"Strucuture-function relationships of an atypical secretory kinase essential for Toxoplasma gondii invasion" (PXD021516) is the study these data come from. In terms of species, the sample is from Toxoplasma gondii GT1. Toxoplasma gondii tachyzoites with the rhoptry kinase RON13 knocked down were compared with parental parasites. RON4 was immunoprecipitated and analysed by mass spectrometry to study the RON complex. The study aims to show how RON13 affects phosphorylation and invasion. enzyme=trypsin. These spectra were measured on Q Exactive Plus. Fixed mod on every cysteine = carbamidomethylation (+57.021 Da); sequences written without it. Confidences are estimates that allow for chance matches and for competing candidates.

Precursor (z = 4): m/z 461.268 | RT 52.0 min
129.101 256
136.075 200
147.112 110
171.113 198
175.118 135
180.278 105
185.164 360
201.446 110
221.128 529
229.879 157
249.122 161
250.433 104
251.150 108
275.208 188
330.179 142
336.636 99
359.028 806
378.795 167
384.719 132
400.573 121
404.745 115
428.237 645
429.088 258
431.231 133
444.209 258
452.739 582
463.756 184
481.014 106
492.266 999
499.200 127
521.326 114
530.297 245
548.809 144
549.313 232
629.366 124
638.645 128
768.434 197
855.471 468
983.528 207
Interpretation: TFLSVVVLGASGDLAHKK (0.90)
Calculated mass: 1841.0411 Da; Explained intensity: 52%; Source protein: Glucose-6-phosphate 1-dehydrogenase (TGGT1_278830, S7UZN8); Protein positions: 377-394; Neutral mass: 1841.043 Da; Order not fixed by the main ion series: T1-F2, L3-V7, G12-H16
Peak identities: y1 +K at 147.112, y2 +K at 275.208, y7 at 768.434, y7 2+ at 384.719, y8 +S at 855.471, y8 2+ at 428.237, y9 2+ +A at 463.756, y10 +G at 983.528, y10 2+ at 492.266, y11 2+ +L at 548.809, b2 +TF at 249.122, y1-H2O at 129.101, b4-H2O at 431.231, b5-H2O at 530.297, b6-H2O at 629.366, a2 at 221.128, int. LG at 171.113